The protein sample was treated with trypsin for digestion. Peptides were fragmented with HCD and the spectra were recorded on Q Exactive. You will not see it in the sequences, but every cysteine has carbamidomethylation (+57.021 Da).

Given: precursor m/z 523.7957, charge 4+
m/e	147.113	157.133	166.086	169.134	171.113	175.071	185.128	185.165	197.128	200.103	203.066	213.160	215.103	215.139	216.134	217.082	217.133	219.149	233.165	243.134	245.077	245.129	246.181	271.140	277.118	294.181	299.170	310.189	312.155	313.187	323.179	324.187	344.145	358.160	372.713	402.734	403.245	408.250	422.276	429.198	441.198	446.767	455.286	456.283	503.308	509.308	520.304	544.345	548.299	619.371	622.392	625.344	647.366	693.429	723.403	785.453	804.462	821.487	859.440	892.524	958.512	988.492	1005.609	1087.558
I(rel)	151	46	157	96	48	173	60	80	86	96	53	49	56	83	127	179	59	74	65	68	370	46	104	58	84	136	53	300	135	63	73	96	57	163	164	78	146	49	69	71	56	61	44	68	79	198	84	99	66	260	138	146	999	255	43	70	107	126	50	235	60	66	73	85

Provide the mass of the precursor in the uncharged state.
Mass (neutral) 2091.154 Da, computed as (m/z − 1.00728) × 4.

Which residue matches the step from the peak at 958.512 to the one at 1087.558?
The gap amounts to 129.046; the matching residue is glutamate (E) at residue mass 129.043.

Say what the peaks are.
y_1 = 147.113, y_2 = 294.181, y_3 = 422.276, y_4 = 509.308, y_5 = 622.392, y_6 = 693.429, y_7 = 821.487, y_8 = 892.524, y_8^2 = 446.767, y_9 = 1005.609, y_9^2 = 503.308, y_11^2 = 625.344, y_13^2 = 723.403, b_3 = 403.245, b_5 = 647.366, b_5^2 = 324.187, b_6^2 = 372.713, b_8 = 958.512, b_9 = 1087.558, y_7-17 = 804.462, y_7-17^2 = 402.734, a_2 = 219.149, a_5 = 619.371, int LA-28 = 157.133, int PV-28 = 169.134, int LA = 185.128, int PV = 197.128, int AQ = 200.103, int VD = 215.103, int EL-28 = 215.139, int SK = 216.134, int DE-28 = 217.082, int PF-28 = 217.133, int EL = 243.134, int DE = 245.077, int PF = 245.129, int AQA = 271.140, int PVD = 312.155, int LAQ = 313.187, int VDE = 344.145, int DEL = 358.160, int DELA = 429.198, int PVDE = 441.198, int FRPF = 548.299

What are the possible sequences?
VFRPFPVDELAQALSKFK (confident)

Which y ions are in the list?
y1, y2, y3, y4, y5, y6, y7, y8, y9, y11 and y13.